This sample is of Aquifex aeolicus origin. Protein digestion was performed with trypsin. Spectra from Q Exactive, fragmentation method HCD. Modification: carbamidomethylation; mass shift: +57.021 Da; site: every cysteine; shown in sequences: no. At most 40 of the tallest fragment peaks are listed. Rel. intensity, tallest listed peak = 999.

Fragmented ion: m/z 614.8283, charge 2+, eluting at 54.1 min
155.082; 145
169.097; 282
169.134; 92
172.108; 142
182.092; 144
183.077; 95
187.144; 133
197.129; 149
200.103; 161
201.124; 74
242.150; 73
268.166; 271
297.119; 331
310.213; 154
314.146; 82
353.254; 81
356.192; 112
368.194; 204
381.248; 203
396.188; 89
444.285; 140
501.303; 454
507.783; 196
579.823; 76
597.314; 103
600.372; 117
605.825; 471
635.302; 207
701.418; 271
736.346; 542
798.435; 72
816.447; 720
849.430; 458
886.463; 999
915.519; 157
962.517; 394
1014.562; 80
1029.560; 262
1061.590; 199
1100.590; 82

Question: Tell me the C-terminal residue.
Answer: Lysine (K).

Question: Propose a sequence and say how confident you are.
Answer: QANVDTVGPSLK
Posterior probability: 0.99
Alternative assignments: -

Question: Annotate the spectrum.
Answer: internal GP at 155.08; a2 at 172.11; b2-H2O at 182.09; b2-NH3 at 183.08; b2 at 200.10; internal TV at 201.12; b3-NH3 at 297.12; b3 at 314.15; b4-NH3 at 396.19; y4 at 444.29; y5 at 501.30; y6 at 600.37; parent-H2O²⁺ at 605.83; y7 at 701.42; y8-H2O at 798.44; y8 at 816.45; y9 at 915.52; y10 at 1029.56; y11 at 1100.59

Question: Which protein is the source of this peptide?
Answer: Cytochrome c552 (cycB2, O67504), residues 34 to 45.